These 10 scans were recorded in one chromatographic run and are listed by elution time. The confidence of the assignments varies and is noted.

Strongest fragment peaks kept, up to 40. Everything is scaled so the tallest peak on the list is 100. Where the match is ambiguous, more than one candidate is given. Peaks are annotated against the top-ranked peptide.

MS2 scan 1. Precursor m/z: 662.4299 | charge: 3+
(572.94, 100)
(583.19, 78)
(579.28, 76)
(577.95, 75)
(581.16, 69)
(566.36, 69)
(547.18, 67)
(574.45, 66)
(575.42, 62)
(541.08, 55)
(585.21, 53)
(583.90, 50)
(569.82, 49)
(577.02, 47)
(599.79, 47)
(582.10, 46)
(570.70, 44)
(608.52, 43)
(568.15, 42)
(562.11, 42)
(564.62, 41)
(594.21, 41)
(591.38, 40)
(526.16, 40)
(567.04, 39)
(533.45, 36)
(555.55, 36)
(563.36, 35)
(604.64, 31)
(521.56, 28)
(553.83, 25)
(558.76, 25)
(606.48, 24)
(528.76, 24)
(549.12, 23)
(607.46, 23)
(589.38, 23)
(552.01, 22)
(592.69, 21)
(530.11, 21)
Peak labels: nothing assigned
Match: no reliable match

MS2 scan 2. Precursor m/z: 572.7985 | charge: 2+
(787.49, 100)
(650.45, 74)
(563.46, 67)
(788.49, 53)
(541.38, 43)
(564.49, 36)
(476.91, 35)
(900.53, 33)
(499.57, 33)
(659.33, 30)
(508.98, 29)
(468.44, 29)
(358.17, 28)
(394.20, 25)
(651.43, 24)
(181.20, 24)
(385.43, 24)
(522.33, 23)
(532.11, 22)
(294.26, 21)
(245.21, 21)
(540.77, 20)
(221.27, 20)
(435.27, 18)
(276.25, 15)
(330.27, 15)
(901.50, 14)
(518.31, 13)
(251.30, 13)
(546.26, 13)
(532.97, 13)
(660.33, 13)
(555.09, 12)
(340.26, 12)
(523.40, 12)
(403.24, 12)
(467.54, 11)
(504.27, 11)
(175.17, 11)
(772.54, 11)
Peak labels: 563.46 is y4, 650.45 is y5 +S, 787.49 is y6 +H, 394.20 is y6++, 900.53 is y7 +L, 499.57 is y8++ +P, 245.21 is b2 +M(ox)P, 358.17 is b3 +L, 340.26 is b3-H2O, 330.27 is a3, 651.43 is y5 isotope, 788.49 is y6 isotope, 901.50 is y7 isotope
Match: M(ox)PLHSPYRK
Probability correct: 85%

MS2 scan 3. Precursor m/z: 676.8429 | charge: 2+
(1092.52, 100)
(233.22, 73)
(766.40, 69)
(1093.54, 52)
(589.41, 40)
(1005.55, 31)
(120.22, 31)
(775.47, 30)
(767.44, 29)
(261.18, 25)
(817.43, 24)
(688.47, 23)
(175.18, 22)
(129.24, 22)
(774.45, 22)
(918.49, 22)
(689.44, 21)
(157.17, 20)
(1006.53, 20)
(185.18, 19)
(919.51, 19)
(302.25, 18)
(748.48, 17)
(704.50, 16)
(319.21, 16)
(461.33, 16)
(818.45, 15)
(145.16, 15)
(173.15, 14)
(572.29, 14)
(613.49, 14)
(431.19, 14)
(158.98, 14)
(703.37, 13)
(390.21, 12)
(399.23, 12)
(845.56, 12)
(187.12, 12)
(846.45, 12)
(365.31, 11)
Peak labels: 175.18 is y1 +R, 319.21 is y3 +SG, 390.21 is y4 +A, 461.33 is y5 +A, 589.41 is y6 +Q, 688.47 is y7 +V, 817.43 is y8 +E, 918.49 is y9 +T, 1005.55 is y10 +S, 1092.52 is y11 +S, 261.18 is b2 +FL, 157.17 is y1-H2O, 302.25 is y3-NH3, 572.29 is y6-NH3, 233.22 is a2, 818.45 is y8 isotope, 1006.53 is y10 isotope, 1093.54 is y11 isotope
Match: FLSSTEVQAASGR
Probability correct: 99%

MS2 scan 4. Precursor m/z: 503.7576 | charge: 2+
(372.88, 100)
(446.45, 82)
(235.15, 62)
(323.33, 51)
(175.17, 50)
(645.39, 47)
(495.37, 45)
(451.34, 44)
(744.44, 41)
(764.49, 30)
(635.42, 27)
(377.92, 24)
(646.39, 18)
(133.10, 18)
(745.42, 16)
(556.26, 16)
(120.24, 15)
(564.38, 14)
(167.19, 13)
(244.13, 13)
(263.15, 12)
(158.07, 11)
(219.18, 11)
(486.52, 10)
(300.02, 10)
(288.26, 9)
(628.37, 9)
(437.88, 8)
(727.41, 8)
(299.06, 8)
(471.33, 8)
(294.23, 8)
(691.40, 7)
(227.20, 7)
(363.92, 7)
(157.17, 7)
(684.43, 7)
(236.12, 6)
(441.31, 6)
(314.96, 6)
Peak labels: nothing assigned
Match: no confident match

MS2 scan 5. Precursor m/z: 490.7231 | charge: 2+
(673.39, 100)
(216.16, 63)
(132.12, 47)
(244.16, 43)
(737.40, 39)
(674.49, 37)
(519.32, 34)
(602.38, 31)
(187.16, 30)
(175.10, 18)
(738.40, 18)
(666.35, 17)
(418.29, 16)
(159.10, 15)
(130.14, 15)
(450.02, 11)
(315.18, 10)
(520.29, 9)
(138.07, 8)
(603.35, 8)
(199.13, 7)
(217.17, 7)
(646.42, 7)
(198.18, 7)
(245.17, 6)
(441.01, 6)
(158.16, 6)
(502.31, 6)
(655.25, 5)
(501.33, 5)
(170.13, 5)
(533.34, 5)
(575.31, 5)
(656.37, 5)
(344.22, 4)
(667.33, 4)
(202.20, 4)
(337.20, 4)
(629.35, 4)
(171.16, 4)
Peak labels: 175.10 is y1 +R, 418.29 is y3 +GW, 519.32 is y4 +T, 666.35 is y5 +M(ox), 737.40 is y6 +A, 244.16 is b2 +GW, 315.18 is b3 +A, 158.16 is y1-NH3, 344.22 is y2-NH3, 501.33 is y4-H2O, 502.31 is y4-NH3, 602.38 is b6-H2O, 216.16 is a2, 159.10 is imm. W, 520.29 is y4 isotope, 603.35 is b6-H2O isotope, 667.33 is y5 isotope, 738.40 is y6 isotope
Match: GWAM(ox)TGWR
Probability correct: 90%

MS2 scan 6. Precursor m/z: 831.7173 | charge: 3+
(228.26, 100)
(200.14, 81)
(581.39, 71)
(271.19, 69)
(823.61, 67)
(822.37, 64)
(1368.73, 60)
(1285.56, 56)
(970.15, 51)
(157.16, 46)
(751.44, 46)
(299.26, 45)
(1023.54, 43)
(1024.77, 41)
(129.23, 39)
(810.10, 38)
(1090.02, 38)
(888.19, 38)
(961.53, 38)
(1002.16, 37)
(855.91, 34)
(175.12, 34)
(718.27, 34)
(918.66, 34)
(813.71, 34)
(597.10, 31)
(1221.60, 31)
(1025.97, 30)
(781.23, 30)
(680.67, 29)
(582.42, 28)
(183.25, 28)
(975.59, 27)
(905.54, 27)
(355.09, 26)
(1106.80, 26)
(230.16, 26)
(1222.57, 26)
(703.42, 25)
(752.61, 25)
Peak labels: 175.12 is y1 +R, 581.39 is y5, 751.44 is y7 +AV, 822.37 is y8 +A, 1023.54 is y11 +GGS, 1285.56 is y13 +DM(ox), 781.23 is y15++ +KF, 157.16 is b2 +VG, 228.26 is b3 +A, 299.26 is b4 +A, 129.23 is a2, 200.14 is a3, 905.54 is a9, 582.42 is y5 isotope, 752.61 is y7 isotope
Match: VGAAQIDMM(ox)KFDM(ox)GGSAAVFGAMR
Probability correct: 40%
Next best: VGAAQIDM(ox)MKFDM(ox)GGSAAVFGAMR (40%); VGAAQIDM(ox)M(ox)KFDMGGSAAVFGAMR (10%)

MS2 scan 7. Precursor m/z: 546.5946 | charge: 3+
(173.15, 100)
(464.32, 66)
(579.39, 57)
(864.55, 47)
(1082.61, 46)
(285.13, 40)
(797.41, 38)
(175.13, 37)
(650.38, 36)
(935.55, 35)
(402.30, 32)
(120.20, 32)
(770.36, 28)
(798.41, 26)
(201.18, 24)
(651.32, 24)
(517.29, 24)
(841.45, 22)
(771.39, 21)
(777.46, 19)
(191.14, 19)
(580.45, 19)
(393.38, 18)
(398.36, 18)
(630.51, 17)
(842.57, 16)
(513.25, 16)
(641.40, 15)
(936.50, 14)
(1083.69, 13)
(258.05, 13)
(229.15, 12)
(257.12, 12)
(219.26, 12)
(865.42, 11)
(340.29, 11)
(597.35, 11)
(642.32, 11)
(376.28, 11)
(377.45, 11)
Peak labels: 175.13 is y1 +R, 393.38 is y3 +FA, 464.32 is y4 +A, 579.39 is y5 +D, 650.38 is y6 +A, 797.41 is y7 +F, 285.13 is b2 +FH, 398.36 is b3 +L, 513.25 is b4 +D, 641.40 is b5 +Q, 770.36 is b6 +E, 841.45 is b7 +A, 229.15 is y2-NH3, 376.28 is y3-NH3, 257.12 is a2 or b4++, 120.20 is imm. F, 580.45 is y5 isotope
Match: FHLDQEAFADAFAR
Probability correct: 99%

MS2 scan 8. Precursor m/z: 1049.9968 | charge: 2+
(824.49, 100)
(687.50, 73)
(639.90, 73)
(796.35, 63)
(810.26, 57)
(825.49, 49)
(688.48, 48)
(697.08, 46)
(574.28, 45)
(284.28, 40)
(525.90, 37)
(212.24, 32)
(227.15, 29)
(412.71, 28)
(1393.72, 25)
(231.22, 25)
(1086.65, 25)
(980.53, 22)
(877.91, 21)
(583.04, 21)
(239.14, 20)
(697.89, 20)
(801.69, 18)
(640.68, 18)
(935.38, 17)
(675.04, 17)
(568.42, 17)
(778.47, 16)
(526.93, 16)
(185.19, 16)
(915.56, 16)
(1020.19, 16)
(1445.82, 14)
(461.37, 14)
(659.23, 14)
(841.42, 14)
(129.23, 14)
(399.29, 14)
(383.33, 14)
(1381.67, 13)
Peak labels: nothing assigned
Match: unknown

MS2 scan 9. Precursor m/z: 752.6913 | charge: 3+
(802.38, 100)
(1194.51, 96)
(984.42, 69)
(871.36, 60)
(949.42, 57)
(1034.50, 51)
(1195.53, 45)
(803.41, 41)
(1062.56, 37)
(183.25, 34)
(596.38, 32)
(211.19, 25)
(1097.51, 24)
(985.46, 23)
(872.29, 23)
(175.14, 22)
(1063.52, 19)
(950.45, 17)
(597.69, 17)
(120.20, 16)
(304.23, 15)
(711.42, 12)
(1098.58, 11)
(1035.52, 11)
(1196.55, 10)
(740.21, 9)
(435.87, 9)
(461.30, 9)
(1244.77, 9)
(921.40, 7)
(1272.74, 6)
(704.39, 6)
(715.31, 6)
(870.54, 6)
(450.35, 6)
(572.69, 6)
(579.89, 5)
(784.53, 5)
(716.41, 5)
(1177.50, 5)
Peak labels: 304.23 is y2 +ER, 596.38 is y4 +YE, 711.42 is y5 +D, 871.36 is y6 +C(cam), 984.42 is y7 +I, 1097.51 is y8 +L, 1194.51 is y9 +P, 597.69 is y9++, 870.54 is y14++, 802.38 is b8, 949.42 is b9 +F, 1062.56 is b10 +L, 1272.74 is b12 +PL, 1177.50 is y9-NH3, 784.53 is b8-H2O, 175.14 is y1 or b2, 120.20 is imm. F, 803.41 is b8 isotope, 872.29 is y6 isotope, 950.45 is b9 isotope, 985.46 is y7 isotope, 1063.52 is b10 isotope, 1098.58 is y8 isotope, 1195.53 is y9 isotope
Match: SSGREGIDFLPLIC(cam)DYEER
Probability correct: 99%

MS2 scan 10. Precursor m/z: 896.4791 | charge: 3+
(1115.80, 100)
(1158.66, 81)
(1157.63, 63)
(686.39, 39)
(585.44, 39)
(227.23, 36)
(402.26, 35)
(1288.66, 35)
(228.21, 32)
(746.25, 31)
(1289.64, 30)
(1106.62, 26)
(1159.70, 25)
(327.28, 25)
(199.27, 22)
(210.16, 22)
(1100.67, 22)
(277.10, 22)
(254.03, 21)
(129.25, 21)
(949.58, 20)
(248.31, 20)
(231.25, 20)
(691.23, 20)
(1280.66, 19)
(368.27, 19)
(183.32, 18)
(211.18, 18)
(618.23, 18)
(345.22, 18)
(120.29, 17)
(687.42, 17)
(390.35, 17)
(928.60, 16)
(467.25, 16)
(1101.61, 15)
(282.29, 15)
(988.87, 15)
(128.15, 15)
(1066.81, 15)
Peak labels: 402.26 is y4, 618.23 is y6 +TD, 949.58 is y9 +FAL, 988.87 is y19++, 1115.80 is y22++ +PGV, 1106.62 is y22-H2O++, 327.28 is y3-H2O or b4-H2O, 345.22 is y3 or b4, 120.29 is imm. F
Match: GTSVLPGVNVGQGKDDTLFALTDGVVK
Probability correct: 85%

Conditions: The biological source of the sample is Synechococcus sp. The study asks whether a type IV pilus helps marine picocyanobacteria stay suspended in the water column. Exoproteomes and cellular proteomes of wild-type Synechococcus sp. WH7803 were compared with a pili deletion mutant grown in ASW medium under optimal conditions. Culture supernatants filtered (0.22 µm) and TCA-precipitated; cell pellets in LDS buffer; short SDS-PAGE, in-gel trypsin digestion; nanoLC (Ultimate 3000) Orbitrap Fusion MS/MS; MaxQuant LFQ. Sample conditions: strain: WH7803; genotype: wild type; medium: ASW medium. Proteins were subjected to digestion with trypsin. The mass spectrometer used was Orbitrap Fusion, with HCD as the fragmentation method. Low-resolution MS/MS; allow 0.5 m/z on fragment masses.